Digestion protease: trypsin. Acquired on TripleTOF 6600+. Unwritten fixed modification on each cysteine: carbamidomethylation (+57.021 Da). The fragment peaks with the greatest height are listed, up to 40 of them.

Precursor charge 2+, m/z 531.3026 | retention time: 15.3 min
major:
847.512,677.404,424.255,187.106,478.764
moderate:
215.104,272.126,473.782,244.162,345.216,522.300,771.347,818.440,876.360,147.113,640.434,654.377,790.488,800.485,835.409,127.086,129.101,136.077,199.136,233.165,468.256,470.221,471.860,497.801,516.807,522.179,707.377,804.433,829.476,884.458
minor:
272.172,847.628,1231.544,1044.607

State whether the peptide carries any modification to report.
No reportable modification.

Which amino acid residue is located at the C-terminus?
Lysine (K).

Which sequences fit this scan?
DVGLGFKTPK
Est. probability: 99%

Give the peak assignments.
847.512	y8
677.404	y6
424.255	y8^2
187.106	a2
215.104	b2
272.126	b3
473.782	y9^2
244.162	y2
345.216	y3
522.300	p-H2O^2
818.440	b8
147.113	y1
790.488	y7
129.101	y1-H2O

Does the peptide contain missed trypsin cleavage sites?
Number missed: 1, directly after K7.

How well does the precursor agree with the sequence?
The deviation from the calculated m/z of 531.3031 is -1.0 ppm.

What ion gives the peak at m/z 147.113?
m/z: 147.113 | Ion: y1 | Description: the last residue (K), charge 1+